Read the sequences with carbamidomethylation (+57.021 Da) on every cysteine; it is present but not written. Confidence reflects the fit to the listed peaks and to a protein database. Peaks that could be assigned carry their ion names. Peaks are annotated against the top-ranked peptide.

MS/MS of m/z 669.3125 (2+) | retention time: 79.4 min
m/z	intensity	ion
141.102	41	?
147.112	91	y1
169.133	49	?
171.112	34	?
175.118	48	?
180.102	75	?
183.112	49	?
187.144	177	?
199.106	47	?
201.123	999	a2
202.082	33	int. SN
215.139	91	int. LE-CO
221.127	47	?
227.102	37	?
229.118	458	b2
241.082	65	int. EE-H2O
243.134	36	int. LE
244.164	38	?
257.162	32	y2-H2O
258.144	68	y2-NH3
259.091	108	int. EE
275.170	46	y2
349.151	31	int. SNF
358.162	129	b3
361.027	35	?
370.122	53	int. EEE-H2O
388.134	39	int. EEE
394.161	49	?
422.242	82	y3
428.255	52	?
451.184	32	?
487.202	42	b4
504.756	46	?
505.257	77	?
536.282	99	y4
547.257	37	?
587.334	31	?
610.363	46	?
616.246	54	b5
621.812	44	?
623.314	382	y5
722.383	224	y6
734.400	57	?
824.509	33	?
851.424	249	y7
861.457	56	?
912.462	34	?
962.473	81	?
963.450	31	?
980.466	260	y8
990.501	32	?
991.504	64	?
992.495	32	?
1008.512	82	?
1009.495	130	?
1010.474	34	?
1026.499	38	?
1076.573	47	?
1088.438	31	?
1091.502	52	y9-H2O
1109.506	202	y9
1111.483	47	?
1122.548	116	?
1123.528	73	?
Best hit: DLEEEVSNFQK (0.99)
Modified residues: none
Precursor error: -3.2 ppm
Bond coverage: 9 of 10
Observed mass: 1336.610 Da
Order taken from the database: D1-L2

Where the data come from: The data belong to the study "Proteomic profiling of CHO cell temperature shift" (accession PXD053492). In terms of species, the sample is from Cricetulus griseus. The peptides result from digestion with trypsin. The peptide ions were fragmented by HCD; the mass spectrometer was Orbitrap Eclipse.